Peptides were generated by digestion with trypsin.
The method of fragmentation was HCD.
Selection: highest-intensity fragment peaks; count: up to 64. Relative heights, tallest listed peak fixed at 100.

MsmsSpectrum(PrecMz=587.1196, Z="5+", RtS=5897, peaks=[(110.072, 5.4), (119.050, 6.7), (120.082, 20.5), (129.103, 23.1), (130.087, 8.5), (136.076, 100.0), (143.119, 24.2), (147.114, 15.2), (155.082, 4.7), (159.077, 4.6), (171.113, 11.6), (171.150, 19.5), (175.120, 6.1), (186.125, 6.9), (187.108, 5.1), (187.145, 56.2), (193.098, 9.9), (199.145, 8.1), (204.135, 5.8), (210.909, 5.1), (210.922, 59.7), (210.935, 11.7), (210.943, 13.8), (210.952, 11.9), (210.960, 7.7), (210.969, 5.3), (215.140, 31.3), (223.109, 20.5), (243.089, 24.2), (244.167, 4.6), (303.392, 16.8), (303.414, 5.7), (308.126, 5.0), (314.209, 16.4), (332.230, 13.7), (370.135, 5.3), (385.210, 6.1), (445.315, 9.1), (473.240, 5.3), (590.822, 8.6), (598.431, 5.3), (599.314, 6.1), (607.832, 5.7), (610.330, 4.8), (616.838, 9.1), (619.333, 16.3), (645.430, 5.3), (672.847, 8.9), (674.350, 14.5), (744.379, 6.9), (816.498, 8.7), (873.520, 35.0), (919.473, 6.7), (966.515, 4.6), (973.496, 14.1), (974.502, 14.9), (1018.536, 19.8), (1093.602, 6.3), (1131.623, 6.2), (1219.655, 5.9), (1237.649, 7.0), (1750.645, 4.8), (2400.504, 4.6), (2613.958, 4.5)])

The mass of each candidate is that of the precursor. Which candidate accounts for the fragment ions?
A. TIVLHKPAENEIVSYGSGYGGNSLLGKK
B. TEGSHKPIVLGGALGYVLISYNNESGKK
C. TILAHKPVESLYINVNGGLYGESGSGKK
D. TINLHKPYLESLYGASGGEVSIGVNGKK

(A)

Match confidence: 0.98
Ion assignments:
| m/z | ion |
|---|---|
| 110.072 | immonium H |
| 129.103 | y1-H2O |
| 130.087 | y1-NH3 |
| 136.076 | immonium Y |
| 143.119 | int LG-CO |
| 147.114 | y1 |
| 171.113 | int LG |
| 186.125 | int GK |
| 187.108 | int VS |
| 187.145 | a2 |
| 215.140 | b2 |
| 308.126 | int SYG |
| 314.209 | b3 |
| 332.230 | y3 |
| 445.315 | y4 |
| 590.822 | y12++ |
| 607.832 | b11-H2O++ |
| 616.838 | b11++ |
| 619.333 | y13++ |
| 645.430 | y6 |
| 744.379 | y15++ |
| 816.498 | y8 |
| 873.520 | y9 |
| 1093.602 | y11 |
| 1219.655 | y13-H2O |
| 1237.649 | y13 |